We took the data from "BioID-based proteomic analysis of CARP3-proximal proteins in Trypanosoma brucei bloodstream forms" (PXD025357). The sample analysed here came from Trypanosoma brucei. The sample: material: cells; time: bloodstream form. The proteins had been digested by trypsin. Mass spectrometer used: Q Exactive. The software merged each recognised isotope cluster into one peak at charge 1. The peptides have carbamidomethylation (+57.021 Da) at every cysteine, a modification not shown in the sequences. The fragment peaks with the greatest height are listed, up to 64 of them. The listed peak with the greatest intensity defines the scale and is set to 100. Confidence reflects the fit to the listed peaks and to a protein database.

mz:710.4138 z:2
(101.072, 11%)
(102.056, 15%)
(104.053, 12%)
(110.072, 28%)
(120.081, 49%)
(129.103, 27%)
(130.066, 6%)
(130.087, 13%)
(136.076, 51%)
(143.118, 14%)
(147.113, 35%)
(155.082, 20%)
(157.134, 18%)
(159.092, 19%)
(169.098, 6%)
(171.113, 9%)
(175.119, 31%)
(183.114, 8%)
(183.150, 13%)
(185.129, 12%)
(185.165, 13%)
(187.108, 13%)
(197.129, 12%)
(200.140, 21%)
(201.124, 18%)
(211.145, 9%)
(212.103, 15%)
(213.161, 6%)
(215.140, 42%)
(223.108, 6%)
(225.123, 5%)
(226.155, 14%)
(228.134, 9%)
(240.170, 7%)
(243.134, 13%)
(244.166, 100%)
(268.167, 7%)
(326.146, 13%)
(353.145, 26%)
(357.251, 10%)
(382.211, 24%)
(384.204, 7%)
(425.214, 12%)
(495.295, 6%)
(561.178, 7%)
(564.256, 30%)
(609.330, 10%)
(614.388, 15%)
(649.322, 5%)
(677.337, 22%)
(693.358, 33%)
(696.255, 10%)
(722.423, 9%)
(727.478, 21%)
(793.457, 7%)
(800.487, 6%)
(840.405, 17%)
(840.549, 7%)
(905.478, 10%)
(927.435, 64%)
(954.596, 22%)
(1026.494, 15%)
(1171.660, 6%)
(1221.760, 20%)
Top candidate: (-17.03)-QSPGLNLLTGVIPK
How sure: 0.99
Elemental formula: C65H110N16O19
Calculated monoisotopic mass: 1418.8133 Da
Matched intensity: 34%
Bonds covered: 9 of 13
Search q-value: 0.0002
Protein match: V-type proton ATPase subunit a (Tb05.30H13.310, Q57VD3)
Species: Trypanosoma brucei
Observed mass: 1418.813 Da
Residues whose order the peaks leave open: Q1-S2, P3-G4, T9-V11
Matched peaks:
101.072	imm. Q
129.103	y1-H2O
130.087	y1-NH3
147.113	y1
226.155	y2-H2O
244.166	y2
268.167	PGL internal
353.145	b4
357.251	y3
382.211	PGLN internal
495.295	PGLNL internal
614.388	y6
693.358	b7
727.478	y7
840.549	y8
954.596	y9
1221.760	y12